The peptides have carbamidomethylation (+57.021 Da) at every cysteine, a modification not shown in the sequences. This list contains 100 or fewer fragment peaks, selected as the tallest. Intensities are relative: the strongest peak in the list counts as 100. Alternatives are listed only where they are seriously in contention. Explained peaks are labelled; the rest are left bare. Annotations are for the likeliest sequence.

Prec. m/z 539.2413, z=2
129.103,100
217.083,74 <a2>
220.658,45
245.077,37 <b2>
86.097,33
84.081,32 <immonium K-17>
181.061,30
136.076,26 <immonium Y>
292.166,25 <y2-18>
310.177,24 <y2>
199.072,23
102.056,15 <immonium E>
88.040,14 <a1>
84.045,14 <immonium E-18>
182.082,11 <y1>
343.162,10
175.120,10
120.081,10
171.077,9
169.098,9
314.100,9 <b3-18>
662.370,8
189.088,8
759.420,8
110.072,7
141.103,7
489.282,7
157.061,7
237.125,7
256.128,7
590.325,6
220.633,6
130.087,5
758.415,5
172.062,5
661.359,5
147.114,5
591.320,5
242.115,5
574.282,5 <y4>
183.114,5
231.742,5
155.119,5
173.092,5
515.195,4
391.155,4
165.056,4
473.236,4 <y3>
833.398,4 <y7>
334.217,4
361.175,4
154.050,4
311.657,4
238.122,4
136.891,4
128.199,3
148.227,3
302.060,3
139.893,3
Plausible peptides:
* DESTATYKY, almost certain, 98%
PTMs: none; Bond coverage: 5 of 8; Stretches of unproven order: D1-E2, S3-A5

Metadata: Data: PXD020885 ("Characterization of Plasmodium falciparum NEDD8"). This sample is of Saccharomyces cerevisiae origin. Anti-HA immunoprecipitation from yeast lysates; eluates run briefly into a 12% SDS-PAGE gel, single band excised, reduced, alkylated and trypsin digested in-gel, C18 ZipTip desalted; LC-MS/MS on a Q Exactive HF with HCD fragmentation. The sample: strain: BY4741; material: anti-HA immunoprecipitate of cell lysate; genotype: rub1 deletion expressing HA-tagged yeast Rub1; treatment: anti-HA immunoprecipitation; medium: YPD; extract: in-gel tryptic digest. The digestion used trypsin. Data were collected with HCD fragmentation on Q Exactive HF.